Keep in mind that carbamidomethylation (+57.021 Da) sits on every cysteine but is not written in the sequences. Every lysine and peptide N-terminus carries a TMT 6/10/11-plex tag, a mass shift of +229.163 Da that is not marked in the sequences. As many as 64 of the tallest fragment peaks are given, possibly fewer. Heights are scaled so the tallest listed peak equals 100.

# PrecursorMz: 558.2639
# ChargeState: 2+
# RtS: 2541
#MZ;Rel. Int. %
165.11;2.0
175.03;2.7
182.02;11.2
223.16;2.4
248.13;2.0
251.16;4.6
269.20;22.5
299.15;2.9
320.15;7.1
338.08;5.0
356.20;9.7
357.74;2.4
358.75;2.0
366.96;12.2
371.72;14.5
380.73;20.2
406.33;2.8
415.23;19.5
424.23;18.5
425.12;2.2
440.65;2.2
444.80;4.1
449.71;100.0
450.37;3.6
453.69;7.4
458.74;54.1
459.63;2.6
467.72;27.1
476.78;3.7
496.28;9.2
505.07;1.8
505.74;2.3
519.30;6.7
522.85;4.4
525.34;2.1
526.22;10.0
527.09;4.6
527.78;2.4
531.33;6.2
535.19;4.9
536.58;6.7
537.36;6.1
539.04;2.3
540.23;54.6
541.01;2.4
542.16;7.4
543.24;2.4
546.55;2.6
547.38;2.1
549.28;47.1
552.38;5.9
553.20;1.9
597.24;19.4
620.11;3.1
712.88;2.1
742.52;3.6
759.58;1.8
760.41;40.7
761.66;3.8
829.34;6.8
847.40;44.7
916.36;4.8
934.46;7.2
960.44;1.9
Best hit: HETYSSY, probability 99%
Modified residues: only the fixed ones
Monoisotopic mass: 1114.5134 Da
Share of listed intensity explained: 50%
Cleavages seen: 6 of 6
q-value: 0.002
Protein: Histone H2B (PAPYR_3997, A0ABQ8UJD0)
Protein positions: 36-42
Neutral mass: 1114.513 Da
Termini: one end was not made by the enzyme
Order not fixed by the main ion series: none
Assigned peaks: 549.28 is prec-H2O++ | 847.40 is b5+ | 760.41 is b4+ | 467.72 is b6++ | 269.20 is y2+ | 380.73 is b4++ | 415.23 is b5-H2O++ | 597.24 is b3+ | 424.23 is b5++ | 371.72 is b4-H2O++ | 366.96 is b1+ | 182.02 is y1+ | 356.20 is y3+ | 496.28 is b2+ | 934.46 is b6+ | 829.34 is b5-H2O+ | 519.30 is y4+ | 338.08 is y3-H2O+ | 916.36 is b6-H2O+ | 251.16 is y2-H2O+ | 742.52 is b4-H2O+

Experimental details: The biological source of the sample is Paratrimastix pyriformis. Sample conditions: material: cells; tmt channels: differential centrifugation subcellular fractions (LOPIT). Proteins were proteolysed with trypsin. Precursors were fragmented using CID; instrument: Orbitrap Fusion. Fragment m/z values are accurate only to about 0.5.